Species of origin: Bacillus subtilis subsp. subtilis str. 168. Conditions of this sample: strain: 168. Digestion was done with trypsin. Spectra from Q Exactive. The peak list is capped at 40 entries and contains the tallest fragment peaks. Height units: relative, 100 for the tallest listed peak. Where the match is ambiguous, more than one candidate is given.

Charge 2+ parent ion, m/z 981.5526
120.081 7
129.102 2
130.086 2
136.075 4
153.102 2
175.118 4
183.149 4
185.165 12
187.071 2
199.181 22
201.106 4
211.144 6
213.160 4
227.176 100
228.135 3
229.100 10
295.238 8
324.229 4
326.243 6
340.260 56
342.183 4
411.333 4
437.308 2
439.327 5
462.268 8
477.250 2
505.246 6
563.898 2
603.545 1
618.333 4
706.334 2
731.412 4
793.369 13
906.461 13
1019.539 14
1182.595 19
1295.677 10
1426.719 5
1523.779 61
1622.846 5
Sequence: LLIVPMLYLISEDTVSR
Probability correct: 0.99
Could also be: none
Calculated monoisotopic mass: 1961.0907 Da
Matched intensity: 90%
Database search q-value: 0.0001
Fragment assignments: imm. Y at 136.075 | y1 at 175.118 | int. IV-CO at 185.165 | a2 at 199.181 | int. PM-CO at 201.106 | int. IV at 213.160 | b2 at 227.176 | int. PM at 229.100 | int. LIV at 326.243 | b3 at 340.260 | int. PML at 342.183 | a4 at 411.333 | b4 at 439.327 | y4 at 462.268 | int. PMLY at 505.246 | int. PMLYL at 618.333 | y6 at 706.334 | int. PMLYLI at 731.412 | y7 at 793.369 | y8 at 906.461 | y9 at 1019.539 | y10 at 1182.595 | y11 at 1295.677 | y12 at 1426.719 | y13 at 1523.779 | y14 at 1622.846